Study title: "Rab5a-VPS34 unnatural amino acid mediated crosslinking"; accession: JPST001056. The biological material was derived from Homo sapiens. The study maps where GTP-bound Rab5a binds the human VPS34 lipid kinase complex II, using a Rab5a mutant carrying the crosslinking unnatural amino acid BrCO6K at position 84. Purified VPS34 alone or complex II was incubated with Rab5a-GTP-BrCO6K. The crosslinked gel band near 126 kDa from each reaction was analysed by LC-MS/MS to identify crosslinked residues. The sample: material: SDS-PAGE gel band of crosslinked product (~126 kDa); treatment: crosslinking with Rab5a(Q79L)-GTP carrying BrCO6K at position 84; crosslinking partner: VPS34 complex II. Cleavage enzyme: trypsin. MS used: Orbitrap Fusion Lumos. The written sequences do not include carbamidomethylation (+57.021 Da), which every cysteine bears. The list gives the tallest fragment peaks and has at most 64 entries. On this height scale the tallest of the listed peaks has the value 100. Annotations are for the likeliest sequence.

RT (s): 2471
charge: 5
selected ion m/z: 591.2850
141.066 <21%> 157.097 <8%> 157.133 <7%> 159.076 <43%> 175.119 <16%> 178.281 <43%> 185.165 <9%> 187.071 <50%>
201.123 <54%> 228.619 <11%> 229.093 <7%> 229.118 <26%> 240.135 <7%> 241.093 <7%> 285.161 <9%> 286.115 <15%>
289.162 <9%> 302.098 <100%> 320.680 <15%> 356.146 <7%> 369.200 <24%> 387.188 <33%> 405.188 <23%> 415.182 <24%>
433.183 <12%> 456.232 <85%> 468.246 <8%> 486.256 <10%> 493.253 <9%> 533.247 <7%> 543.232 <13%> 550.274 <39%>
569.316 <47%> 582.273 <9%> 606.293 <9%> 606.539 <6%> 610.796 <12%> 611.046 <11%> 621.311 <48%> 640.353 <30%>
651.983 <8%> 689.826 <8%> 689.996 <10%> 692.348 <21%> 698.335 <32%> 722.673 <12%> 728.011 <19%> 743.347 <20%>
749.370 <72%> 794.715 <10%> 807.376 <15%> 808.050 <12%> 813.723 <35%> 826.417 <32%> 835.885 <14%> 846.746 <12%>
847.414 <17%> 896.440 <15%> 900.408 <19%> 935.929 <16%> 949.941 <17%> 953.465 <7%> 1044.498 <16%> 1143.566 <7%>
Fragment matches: 175.119 y1 +R, 369.200 y3 +GH, 456.232 y4 +S, 228.619 y4 2+, 569.316 y5 +L, 285.161 y5 2+, 640.353 y6 +A, 320.680 y6 2+, 826.417 y8 +GE, 606.293 y11 2+ +QEQ, 698.335 y13 2+ +PS, 651.983 y18 3+, 689.996 y20 3+ +GG, 728.011 y21 3+ +N, 794.715 y23 3+ +SL, 813.723 y24 3+ +G, 846.746 y25 3+ +V, 187.071 b2 +GE, 302.098 b3 +D, 415.182 b4 +L, 689.826 y13-NH3 2+, 159.076 a2, 387.188 a4, 157.097 internal-VG, 201.123 internal-SL, 229.093 internal-NGG, 229.118 internal-DL
Possible sequences:
* GEDLVGSLNGGHANVHPSQEQGEALSGHR: almost certain
PTMs: none
Calculated monoisotopic mass: 2951.3870 Da
Residues whose order the peaks leave open: G1-E2, S7-L8, H12-H16, P17-S18, Q19-Q21, G22-E23, G27-H28